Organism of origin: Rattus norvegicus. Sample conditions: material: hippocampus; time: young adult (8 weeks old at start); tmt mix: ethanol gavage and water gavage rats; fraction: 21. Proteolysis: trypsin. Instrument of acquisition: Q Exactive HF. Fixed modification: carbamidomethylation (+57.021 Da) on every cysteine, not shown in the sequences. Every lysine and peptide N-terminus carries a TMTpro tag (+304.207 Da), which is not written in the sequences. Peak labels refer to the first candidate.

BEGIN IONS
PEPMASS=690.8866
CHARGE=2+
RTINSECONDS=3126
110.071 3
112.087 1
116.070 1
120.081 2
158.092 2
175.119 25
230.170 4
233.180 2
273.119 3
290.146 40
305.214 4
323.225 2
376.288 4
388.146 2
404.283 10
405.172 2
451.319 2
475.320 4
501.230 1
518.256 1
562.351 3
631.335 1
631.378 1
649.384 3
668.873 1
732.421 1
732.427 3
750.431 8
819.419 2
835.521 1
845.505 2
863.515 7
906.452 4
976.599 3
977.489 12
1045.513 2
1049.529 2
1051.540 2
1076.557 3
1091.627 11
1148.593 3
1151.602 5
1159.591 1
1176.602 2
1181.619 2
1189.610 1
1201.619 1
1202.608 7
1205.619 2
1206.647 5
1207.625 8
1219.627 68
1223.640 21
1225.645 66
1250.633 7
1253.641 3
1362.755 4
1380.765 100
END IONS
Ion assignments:
1380.765  parent
290.146  y2
175.119  y1
977.489  y9
1091.627  b8
404.283  b1
750.431  b5
863.515  b6
1206.647  b9
906.452  y8
376.288  a1
475.320  b2
305.214  intact tag
273.119  y2-NH3
976.599  b7
649.384  b4
562.351  b3
158.092  y1-NH3
845.505  b6-H2O
388.146  y3-NH3
405.172  y3
819.419  y7
501.230  y4-NH3
112.087  immonium R-NH3
835.521  a6
631.335  y5
732.421  b5-H2O
631.378  b4-H2O
518.256  y4
Peptide matches:
1. VASSTLLDDR	99%
Modified residues: only the fixed ones; Molecular formula: C52[13C]7H102N14[15N]2O21; Calculated mass: 1379.7581 Da; Precursor mass error: +0.4 ppm; Intensity explained: 54%; Cleavages seen: 9 of 9; Protein: General vesicular transport factor p115 (Uso1, P41542); Neutral mass: 1379.759 Da; Order taken from the database: none